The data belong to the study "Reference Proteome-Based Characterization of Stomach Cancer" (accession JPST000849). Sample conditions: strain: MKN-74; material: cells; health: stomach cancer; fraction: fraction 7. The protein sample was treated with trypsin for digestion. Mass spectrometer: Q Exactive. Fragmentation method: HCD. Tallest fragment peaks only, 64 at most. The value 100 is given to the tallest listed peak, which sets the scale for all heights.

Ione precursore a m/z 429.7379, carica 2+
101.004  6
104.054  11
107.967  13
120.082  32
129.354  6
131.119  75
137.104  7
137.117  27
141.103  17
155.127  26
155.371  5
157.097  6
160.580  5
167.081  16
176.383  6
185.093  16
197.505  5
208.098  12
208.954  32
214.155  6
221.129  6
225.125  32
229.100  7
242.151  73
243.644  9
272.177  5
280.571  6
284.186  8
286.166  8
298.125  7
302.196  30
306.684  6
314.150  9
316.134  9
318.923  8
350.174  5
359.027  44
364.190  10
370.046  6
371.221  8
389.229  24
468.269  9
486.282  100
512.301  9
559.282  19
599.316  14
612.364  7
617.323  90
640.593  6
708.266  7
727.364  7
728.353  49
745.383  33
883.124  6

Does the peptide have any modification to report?
Yes, the peptide has a heavy SILAC label on K7.

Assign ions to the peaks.
155.127 -> y1; 302.196 -> y2; 389.229 -> y3; 486.282 -> y4; 243.644 -> y4²⁺; 617.323 -> y5; 745.383 -> y6; 242.151 -> b2; 137.117 -> y1-H2O; 284.186 -> y2-H2O; 371.221 -> y3-H2O; 468.269 -> y4-H2O; 599.316 -> y5-H2O; 727.364 -> y6-H2O; 728.353 -> y6-NH3; 364.190 -> y6-H2O²⁺; 225.125 -> b2-NH3; 214.155 -> a2; 157.097 -> internal PS-CO; 167.081 -> internal PS-H2O; 185.093 -> internal PS; 229.100 -> internal MP; 298.125 -> internal MPS-H2O; 316.134 -> internal MPS; 104.054 -> M immonium; 120.082 -> F immonium

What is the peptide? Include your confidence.
* LQMPSFK(+8.01): 0.99